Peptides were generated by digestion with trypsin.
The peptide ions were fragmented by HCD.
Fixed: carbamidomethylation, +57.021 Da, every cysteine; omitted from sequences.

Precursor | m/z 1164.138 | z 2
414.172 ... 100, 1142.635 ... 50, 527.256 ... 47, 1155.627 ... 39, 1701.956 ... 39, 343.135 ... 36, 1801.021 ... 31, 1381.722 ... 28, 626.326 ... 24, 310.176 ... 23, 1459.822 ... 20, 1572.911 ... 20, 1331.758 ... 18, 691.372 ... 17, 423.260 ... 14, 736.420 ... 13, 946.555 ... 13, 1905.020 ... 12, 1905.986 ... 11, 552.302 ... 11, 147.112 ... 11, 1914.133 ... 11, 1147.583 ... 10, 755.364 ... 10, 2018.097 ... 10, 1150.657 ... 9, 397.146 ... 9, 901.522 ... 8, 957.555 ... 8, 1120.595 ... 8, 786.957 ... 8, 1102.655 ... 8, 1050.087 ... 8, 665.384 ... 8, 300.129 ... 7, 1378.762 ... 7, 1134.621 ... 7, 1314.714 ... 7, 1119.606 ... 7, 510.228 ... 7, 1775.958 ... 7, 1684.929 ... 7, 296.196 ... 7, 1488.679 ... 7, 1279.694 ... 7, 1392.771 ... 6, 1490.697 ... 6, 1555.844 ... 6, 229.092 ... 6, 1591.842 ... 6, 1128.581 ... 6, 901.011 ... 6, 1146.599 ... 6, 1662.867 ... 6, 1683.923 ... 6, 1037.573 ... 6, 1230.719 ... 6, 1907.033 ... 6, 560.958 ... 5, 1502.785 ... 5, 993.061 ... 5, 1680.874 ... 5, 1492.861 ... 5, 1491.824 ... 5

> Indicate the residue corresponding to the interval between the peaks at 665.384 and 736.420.
Measured gap 71.036 versus residue mass 71.037: a match to alanine (A).

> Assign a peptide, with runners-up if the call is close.
1) [Carbamyl]-GQNALVELQTQRPIALELYK [99%]

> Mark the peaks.
ion	m/z
y1	147.112
b2	229.092
y2	310.176
b3	343.135
b4-NH3	397.146
b4	414.172
y3	423.260
b5-NH3	510.228
b5	527.256
y4	552.302
b6	626.326
y5	665.384
b12^2	691.372
y6	736.420
b7	755.364
y13^2	786.957
y15^2	901.011
y8	946.555
y16^2	957.555
y17^2	993.061
y18^2	1050.087
y9	1102.655
precursor-NH3^2	1155.627
y10	1230.719
y11	1331.758
b12	1381.722
y12	1459.822
y13	1572.911
b14	1591.842
b15	1662.867
y14-H2O	1683.923
y14-NH3	1684.929
y14	1701.956
b16	1775.958
y15	1801.021
b17	1905.020
b18	2018.097

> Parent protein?
HBS1-like protein (HBS1L, Q9Y450), residues 638 to 657.

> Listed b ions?
b2, b3, b4, b5, b6, b7, b12, b14, b15, b16, b17 and b18.

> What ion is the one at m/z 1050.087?
The m/z 1050.087 peak is y18^2, meaning the last 18 residues (NALVELQTQRPIALELYK), charge 2+.